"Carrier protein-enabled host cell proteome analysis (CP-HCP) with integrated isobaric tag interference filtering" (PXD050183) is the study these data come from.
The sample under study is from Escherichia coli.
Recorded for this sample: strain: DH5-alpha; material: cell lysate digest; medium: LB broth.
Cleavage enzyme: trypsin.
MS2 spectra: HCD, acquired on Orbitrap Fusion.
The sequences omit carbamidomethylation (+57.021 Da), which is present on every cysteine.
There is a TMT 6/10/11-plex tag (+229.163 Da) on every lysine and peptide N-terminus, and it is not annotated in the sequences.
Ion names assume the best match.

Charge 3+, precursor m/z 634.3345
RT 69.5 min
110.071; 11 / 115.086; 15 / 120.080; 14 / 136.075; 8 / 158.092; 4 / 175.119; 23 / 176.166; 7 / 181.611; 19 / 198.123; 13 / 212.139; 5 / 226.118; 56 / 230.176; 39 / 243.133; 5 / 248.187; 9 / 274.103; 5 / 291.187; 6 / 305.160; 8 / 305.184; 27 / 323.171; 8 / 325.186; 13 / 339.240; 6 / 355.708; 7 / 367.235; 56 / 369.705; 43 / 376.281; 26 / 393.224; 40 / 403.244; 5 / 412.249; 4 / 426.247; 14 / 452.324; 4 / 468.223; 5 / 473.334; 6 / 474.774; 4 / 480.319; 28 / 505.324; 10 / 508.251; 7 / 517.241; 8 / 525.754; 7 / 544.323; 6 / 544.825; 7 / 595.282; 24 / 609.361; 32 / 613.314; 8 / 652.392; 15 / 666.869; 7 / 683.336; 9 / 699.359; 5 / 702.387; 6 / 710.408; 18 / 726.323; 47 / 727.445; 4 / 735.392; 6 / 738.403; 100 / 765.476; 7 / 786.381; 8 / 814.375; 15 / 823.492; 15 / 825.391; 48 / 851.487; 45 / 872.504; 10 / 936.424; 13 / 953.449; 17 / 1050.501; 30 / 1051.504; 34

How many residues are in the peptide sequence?
It contains 14 residues.

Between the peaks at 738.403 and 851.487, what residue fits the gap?
That is a gap of 113.084, so it matches leucine or isoleucine (L/I) (residue mass 113.084).

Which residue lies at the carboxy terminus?
Arginine [R].

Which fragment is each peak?
y1 = 175.119; y3 = 393.224; y4 = 508.251; y5 = 595.282; y6 = 726.323; y7 = 825.391; y8 = 953.449; y9 = 1050.501; y9²⁺ = 525.754; b1 = 367.235; b2 = 480.319; b3 = 609.361; b3²⁺ = 305.184; b4 = 738.403; b4²⁺ = 369.705; b5 = 851.487; b5²⁺ = 426.247; b6²⁺ = 474.774; y1-NH3 = 158.092; y2-NH3 = 305.160; y8-NH3 = 936.424; y8-H2O²⁺ = 468.223; y9-NH3²⁺ = 517.241; a1 = 339.240; a2 = 452.324; a4 = 710.408; a5 = 823.492; internal PQ-CO = 198.123; internal PQ = 226.118; internal IE = 243.133; internal SDA = 274.103; internal PQV = 325.186; imm(H) = 110.071; imm(F) = 120.080; y9 isotope = 1051.504

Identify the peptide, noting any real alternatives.
HIEELPQVMSDAFR [99%]

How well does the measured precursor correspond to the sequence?
The calculated m/z is 634.3311, so the error is +5.3 ppm.